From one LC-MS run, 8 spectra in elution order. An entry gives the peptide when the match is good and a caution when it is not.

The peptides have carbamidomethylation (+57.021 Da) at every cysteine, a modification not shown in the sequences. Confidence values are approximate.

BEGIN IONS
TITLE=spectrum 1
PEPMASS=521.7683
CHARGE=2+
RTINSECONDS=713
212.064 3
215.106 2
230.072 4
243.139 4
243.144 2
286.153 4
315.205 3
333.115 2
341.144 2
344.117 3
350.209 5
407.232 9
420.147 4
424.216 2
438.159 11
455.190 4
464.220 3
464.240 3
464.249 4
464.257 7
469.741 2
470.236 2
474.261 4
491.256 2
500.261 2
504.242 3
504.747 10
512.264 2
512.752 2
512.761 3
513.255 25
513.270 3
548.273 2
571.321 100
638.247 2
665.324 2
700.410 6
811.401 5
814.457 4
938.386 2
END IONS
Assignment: none found

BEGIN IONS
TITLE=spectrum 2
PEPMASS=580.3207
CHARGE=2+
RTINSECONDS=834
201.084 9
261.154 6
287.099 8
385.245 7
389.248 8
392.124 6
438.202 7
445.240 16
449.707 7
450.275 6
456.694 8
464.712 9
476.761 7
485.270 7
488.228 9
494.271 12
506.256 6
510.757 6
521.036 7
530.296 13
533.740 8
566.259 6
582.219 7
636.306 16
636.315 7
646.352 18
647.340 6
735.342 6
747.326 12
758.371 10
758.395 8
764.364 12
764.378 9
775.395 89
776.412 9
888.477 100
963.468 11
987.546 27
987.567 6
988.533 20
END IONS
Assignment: TAVIEEQNKK - 90%
Chemical formula: C49H86N14O18 | Species: Candidatus Lokiarchaeum
Peak assignments:
389.248 → y3
646.352 → y5
775.395 → y6
888.477 → y7
987.546 → y8
494.271 → y8(2+)
385.245 → b4
758.371 → y6-NH3
485.270 → y8-H2O(2+)

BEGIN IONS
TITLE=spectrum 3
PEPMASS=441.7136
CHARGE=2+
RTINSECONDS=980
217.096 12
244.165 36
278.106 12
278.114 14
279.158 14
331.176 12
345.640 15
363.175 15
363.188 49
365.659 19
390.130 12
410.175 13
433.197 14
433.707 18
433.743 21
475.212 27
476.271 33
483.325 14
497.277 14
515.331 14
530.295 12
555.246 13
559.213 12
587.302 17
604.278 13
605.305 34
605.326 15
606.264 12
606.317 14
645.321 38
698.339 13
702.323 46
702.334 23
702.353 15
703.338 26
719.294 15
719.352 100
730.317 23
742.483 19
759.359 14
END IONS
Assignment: YNEISEK - 70%
Peak assignments:
363.188 → y3
476.271 → y4
605.305 → y5
719.352 → y6
278.114 → b2
587.302 → y5-H2O
702.334 → y6-NH3
390.130 → b3-NH3
719.294 → b6-NH3
433.197 → precursor-NH3(2+)

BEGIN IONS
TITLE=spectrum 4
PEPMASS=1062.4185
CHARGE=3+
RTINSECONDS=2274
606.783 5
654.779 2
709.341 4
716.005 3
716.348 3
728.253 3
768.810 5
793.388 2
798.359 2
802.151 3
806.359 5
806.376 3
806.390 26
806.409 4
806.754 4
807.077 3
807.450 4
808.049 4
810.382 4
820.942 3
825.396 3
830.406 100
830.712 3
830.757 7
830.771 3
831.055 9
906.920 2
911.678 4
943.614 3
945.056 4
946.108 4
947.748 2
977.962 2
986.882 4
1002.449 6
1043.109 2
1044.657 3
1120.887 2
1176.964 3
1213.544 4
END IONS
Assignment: none found

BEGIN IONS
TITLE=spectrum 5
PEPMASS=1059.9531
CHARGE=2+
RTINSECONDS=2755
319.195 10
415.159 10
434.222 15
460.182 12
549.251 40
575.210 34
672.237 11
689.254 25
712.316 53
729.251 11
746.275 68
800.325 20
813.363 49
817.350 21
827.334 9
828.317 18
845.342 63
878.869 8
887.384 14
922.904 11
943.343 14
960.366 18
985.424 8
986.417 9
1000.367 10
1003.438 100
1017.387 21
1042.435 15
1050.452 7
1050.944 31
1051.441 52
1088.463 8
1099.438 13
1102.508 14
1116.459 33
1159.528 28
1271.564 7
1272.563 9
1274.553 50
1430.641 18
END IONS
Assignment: no reliable match

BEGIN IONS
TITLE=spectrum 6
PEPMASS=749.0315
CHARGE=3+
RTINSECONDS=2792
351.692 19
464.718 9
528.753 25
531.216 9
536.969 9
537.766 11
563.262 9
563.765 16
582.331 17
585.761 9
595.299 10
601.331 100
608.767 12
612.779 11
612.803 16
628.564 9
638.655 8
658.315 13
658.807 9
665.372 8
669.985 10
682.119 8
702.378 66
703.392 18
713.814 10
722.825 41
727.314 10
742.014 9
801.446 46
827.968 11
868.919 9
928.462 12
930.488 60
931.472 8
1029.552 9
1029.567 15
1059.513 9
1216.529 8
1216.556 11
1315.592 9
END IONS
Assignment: none found

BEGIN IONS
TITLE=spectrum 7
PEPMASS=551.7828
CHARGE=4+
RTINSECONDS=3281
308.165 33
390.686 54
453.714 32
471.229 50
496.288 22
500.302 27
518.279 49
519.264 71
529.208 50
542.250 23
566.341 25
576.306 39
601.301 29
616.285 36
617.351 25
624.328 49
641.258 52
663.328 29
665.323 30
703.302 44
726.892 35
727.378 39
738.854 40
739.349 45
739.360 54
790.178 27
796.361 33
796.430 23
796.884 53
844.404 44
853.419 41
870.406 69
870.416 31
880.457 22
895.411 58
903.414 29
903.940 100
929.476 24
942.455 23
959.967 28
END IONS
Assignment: IATLTIDFEHFENDLNRR - 90%
Chemical formula: C97H150N28O31 | Species: Candidatus Lokiarchaeum
Peak assignments:
665.323 → y10(2+)
738.854 → y11(2+)
796.361 → y12(2+)
903.414 → y14(2+)
959.967 → y15(2+)
500.302 → b5
844.404 → y13-NH3(2+)
739.349 → y11(2+)+i
739.360 → y11(2+)+i

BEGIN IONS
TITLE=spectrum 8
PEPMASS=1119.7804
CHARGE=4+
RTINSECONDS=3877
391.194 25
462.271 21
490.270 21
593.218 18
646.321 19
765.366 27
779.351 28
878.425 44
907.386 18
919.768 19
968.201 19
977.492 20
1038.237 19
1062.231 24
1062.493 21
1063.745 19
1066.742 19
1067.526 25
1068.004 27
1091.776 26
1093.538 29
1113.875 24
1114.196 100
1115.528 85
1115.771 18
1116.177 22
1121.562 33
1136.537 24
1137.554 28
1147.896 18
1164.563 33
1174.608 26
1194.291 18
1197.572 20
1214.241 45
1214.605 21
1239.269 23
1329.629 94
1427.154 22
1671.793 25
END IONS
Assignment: no confident match

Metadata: Source species: Candidatus Lokiarchaeum ossiferum. The sample: material: formaldehyde-crosslinked cell lysate; treatment: anti-Lokiactin antibody pull-down; extract: immunoprecipitation, on-bead digest. The protease used was trypsin. MS/MS acquired on timsTOF HT.